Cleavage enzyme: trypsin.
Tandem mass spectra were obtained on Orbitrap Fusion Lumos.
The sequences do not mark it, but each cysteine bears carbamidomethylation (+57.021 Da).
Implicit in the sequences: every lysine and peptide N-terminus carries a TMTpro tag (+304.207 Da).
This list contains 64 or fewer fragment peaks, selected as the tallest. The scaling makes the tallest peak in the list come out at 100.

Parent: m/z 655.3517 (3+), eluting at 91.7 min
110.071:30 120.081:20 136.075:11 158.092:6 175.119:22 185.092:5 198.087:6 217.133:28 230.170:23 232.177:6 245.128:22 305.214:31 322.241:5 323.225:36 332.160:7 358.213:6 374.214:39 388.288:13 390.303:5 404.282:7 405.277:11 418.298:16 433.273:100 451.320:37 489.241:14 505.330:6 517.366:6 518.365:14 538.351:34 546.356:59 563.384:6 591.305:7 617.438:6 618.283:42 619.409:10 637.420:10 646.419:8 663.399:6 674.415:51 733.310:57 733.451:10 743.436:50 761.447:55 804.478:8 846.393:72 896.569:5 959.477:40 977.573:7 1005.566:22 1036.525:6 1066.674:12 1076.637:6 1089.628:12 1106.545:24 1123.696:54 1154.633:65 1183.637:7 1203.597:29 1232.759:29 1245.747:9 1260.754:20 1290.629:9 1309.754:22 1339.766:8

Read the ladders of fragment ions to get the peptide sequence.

Since the precursor at m/z 655.3517 has charge 3+, its neutral mass is 1963.033 Da.

Reading the y ions from the C-terminus, with water plus a proton (19.018) as the start:
y1 175.119: +156.101 = R
y3 374.214: +199.095 = a gap that could be A + Q
y4 489.241: +115.027 = D
y5 618.283: +129.042 = E
y6 733.310: +115.027 = D
y7 846.393: +113.083 = L/I
y8 959.477: +113.084 = L/I
y9 1106.545: +147.068 = F
y10 1203.597: +97.052 = P
y11 1290.629: +87.032 = S
Between the last y ion and the whole peptide (MH+): 673.41 = a gap of unknown composition

b ladder, starting at 1.007 for a proton, read from the N-terminus:
b1 433.273: +432.266 = Q with the terminal +304.21
b2 546.356: +113.083 = L/I
b3 674.415: +128.059 = Q
b4 761.447: +87.032 = S
b6 1005.566: +244.119 = a gap that could be F + P, or L/I + M

Sequence with mass gaps: QLQSPFLLDED<gap 199.095>R. L = Leu or Ile.

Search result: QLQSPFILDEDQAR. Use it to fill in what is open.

199.095 = QA (calculated 199.096)
Its calculated mass is 1963.034 Da, and the precursor gives 1963.033.

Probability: 99%
Explained peaks: 175.119 (y1) | 374.214 (y3) | 489.241 (y4) | 618.283 (y5) | 733.310 (y6) | 846.393 (y7) | 959.477 (y8) | 1106.545 (y9) | 1203.597 (y10) | 1290.629 (y11) | 433.273 (b1) | 546.356 (b2) | 674.415 (b3) | 761.447 (b4) | 1005.566 (b6) | 158.092 (y1-NH3) | 743.436 (b4-H2O) | 405.277 (a1) | 518.365 (a2) | 646.419 (a3) | 733.451 (a4) | 977.573 (a6) | 185.092 (SP internal) | 217.133 (PF-CO internal) | 245.128 (PF internal) | 332.160 (SPF internal) | 358.213 (PFI internal) | 120.081 (F immonium) | 305.214 (intact tag)